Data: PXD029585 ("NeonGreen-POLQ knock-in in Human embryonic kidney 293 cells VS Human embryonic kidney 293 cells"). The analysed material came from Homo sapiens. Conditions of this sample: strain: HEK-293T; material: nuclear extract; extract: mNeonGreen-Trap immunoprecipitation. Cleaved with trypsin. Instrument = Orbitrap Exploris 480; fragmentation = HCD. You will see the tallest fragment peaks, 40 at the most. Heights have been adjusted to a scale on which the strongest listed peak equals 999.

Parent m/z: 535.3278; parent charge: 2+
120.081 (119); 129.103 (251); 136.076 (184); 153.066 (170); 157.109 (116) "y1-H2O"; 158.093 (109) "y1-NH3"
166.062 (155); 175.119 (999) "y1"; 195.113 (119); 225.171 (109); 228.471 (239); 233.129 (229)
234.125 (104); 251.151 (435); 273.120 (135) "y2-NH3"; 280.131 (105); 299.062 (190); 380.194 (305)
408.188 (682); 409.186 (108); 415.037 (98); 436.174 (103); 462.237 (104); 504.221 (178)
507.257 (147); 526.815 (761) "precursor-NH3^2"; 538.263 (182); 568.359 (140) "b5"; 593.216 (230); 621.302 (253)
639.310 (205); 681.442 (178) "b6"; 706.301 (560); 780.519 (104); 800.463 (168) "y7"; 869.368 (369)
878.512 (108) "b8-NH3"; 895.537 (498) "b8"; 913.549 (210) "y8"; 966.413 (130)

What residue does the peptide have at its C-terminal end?
Arginine, symbol R.

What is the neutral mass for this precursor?
Subtract 1.00728 from the m/z and multiply the result by 2: 1068.641 Da.

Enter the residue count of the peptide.
9 residues long.

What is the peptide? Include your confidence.
RLLGQIVDR (prob. 0.99)

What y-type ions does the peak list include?
y1, y7 and y8.